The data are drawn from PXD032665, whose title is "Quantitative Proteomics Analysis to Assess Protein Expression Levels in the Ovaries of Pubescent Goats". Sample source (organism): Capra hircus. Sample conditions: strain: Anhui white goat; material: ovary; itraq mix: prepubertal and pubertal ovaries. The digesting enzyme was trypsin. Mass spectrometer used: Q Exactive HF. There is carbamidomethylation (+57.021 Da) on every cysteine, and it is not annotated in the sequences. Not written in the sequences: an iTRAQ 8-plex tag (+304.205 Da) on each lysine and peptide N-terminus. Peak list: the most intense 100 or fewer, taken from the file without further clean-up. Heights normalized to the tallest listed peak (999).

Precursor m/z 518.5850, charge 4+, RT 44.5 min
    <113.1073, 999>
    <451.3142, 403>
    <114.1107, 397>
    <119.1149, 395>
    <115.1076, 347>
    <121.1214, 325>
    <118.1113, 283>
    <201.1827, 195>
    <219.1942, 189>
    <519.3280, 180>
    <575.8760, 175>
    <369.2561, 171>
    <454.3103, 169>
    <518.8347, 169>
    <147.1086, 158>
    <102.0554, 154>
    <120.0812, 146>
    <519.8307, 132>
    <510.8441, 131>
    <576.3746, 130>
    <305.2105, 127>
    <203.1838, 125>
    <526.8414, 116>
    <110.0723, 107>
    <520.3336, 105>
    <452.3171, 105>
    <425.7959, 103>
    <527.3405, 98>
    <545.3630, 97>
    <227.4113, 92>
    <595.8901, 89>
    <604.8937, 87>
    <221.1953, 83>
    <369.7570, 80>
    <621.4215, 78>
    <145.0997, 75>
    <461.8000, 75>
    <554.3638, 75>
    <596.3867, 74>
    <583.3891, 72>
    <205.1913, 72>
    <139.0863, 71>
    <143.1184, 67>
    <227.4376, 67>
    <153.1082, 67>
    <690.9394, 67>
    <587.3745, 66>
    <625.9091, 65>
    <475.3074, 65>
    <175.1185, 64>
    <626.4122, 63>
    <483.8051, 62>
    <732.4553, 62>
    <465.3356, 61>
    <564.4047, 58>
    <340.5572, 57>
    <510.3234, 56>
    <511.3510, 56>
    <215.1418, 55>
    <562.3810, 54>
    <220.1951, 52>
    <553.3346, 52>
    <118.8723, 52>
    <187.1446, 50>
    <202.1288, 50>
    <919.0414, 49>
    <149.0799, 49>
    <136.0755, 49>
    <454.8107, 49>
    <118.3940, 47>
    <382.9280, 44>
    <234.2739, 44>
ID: KLGLSTLEGLK (99%)
Mass error: -3.5 ppm
Backbone bonds with an ion: 9 of 10
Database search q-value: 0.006
Observed mass: 2070.311 Da
Residues the ladder does not order: L7-E8
Peaks accounted for:
- y1, 451.3142
- y2, 564.4047
- y3, 621.4215
- b1++, 369.2561
- b2++, 425.7959
- b3++, 454.3103
- b4++, 510.8441
- b5++, 554.3638
- b6++, 604.8937
- y4-H2O, 732.4553
- b5-H2O++, 545.3630
- b6-H2O++, 595.8901
- E immonium, 102.0554
- cleaved tag, 305.2105
- reporter ion, 113.1073
- reporter ion, 114.1107
- reporter ion, 115.1076
- reporter ion, 118.1113
- reporter ion, 119.1149
- reporter ion, 121.1214
- b1++ isotope, 369.7570
- y1 isotope, 452.3171
- b3++ isotope, 454.8107
- b6-H2O++ isotope, 596.3867